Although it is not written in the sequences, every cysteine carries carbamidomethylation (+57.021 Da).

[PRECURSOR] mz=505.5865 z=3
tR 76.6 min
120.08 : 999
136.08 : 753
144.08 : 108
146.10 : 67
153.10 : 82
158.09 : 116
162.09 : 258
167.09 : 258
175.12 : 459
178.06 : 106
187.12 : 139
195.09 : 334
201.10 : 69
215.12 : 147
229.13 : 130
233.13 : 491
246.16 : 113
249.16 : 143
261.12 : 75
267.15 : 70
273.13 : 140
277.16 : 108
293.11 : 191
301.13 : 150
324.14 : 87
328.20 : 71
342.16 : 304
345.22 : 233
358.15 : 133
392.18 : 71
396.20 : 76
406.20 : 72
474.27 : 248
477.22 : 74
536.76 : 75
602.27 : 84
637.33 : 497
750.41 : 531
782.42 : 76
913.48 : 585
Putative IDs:
1) [+42.0106]-AFFGHYLYEVAR (confidence 0.90)
PTMs: acetylation on the N-terminus
Chemical formula: C74H99N17O18
Monoisotopic mass: 1513.7354 Da
Explained intensity: 84%
Bonds covered: 8 of 11
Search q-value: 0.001
Annotated peaks: 175.12 is y1; 246.16 is y2; 345.22 is y3; 474.27 is y4; 637.33 is y5; 750.41 is y6; 913.48 is y7; 261.12 is b2; 602.27 is b5; 158.09 is y1-17; 229.13 is y2-17; 328.20 is y3-17; 233.13 is a2; 167.09 is internal GH-28; 195.09 is internal GH; 249.16 is internal YL-28; 273.13 is internal HY-28; 277.16 is internal YL; 293.11 is internal YE; 301.13 is internal HY; 342.16 is internal FGH; 358.15 is internal GHY; 392.18 is internal YEV; 406.20 is internal LYE; 120.08 is immonium F; 136.08 is immonium Y

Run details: Proteins were digested with trypsin. The instrument used was Q Exactive.